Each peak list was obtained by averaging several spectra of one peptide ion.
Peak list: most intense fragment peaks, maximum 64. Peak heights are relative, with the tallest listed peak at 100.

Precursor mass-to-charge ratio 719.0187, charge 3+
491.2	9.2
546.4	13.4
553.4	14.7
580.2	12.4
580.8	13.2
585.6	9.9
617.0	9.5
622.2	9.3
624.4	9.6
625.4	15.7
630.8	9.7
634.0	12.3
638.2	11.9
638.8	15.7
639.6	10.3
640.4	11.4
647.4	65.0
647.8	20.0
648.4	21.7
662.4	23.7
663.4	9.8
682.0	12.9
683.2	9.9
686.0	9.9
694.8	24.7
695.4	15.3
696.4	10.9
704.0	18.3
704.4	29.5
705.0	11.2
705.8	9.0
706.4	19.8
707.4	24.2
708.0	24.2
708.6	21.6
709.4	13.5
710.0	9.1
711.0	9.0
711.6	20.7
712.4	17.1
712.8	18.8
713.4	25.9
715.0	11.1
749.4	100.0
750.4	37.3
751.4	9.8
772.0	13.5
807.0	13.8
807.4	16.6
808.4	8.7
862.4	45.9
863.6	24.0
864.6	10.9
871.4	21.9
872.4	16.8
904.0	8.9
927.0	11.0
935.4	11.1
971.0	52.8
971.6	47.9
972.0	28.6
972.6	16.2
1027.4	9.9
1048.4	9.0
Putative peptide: LTAQEAINHEWISGNAASDK
How sure: 0.98
Modified residues: none
Chemical formula: C92H143N27O33
Calculated monoisotopic mass: 2154.0342 Da
Bond coverage: 9 of 19
Organism: Danio rerio
Order not shown by the fragments: L1-T2, A3-E5, A6-I7, N8-E10, G14-N15, S18-K20
Ions assigned: y5+ at 491.2, b11++ at 647.4, y7+ at 662.4, y7+ M+1 at 663.4, b12++ at 704.0, y13++ at 715.0, y8+ at 749.4, y8+ M+1 at 750.4, y15++ at 807.0, y9+ at 862.4, y9+ M+1 at 863.6, b17++ at 904.0, y18++ at 971.0, y10+ at 1048.4

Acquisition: The analysed material came from Danio rerio. Fragmentation was done with CID. MS2 resolution: low (0.5 m/z tolerance).